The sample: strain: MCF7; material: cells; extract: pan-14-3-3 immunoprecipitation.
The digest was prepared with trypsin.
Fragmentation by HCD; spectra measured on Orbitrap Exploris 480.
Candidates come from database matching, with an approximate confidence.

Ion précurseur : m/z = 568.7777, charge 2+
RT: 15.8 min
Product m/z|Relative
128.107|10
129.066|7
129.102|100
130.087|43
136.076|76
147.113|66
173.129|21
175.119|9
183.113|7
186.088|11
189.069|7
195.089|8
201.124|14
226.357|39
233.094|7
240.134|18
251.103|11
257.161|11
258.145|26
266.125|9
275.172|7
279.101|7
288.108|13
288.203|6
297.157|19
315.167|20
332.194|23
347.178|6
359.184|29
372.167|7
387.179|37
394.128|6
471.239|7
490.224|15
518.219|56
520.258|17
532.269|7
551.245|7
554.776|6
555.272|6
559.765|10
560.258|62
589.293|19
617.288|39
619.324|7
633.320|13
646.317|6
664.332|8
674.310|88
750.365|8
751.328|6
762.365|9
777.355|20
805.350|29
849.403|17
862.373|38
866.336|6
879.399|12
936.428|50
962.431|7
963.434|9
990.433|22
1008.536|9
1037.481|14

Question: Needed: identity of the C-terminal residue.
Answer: R = arginine.

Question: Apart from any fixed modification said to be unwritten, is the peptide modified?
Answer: None to report.

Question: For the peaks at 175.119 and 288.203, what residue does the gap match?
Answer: They sit 113.084 apart, and that matches leucine or isoleucine (L/I) (residue mass 113.084).

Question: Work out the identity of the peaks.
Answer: a2 173.129, y1 175.119, b2-H2O 183.113, b2 201.124, y2 288.203, y4 532.269, precursor-H2O^2+ 559.765, precursor-NH3^2+ 560.258, y5 633.320, y6 762.365, y7 849.403, y8 936.428, b9 962.431, y9 1037.481

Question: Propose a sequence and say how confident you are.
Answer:
#1 VTSSETDEIR | 0.99